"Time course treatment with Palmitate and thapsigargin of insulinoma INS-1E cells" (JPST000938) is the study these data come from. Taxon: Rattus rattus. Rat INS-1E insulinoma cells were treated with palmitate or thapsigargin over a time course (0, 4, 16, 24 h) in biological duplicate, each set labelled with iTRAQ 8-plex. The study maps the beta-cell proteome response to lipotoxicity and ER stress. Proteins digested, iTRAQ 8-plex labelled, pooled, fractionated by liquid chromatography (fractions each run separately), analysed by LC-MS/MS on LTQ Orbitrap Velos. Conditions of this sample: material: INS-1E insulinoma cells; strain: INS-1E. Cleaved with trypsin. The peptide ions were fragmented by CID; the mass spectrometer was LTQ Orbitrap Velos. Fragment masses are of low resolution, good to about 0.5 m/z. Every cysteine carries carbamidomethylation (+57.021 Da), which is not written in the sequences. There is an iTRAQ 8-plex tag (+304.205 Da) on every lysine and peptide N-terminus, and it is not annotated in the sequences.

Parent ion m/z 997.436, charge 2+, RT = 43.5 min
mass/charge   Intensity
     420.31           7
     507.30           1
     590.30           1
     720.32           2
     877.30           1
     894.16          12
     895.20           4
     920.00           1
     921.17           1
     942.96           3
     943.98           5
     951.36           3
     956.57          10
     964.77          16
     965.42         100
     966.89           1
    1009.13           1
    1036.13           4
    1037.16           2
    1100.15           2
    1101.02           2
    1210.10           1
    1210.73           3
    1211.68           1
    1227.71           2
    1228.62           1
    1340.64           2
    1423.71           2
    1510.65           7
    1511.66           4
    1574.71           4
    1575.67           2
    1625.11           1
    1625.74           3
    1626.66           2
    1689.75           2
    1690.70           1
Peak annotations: {"894.16": "y8", "1574.71": "y13", "420.31": "b1", "507.30": "b2", "895.20": "y8 13C", "1575.67": "y13 13C"}
Suggested sequence: DSM[Oxidation]IW[Dioxidation]DCTCIGAGR (40%)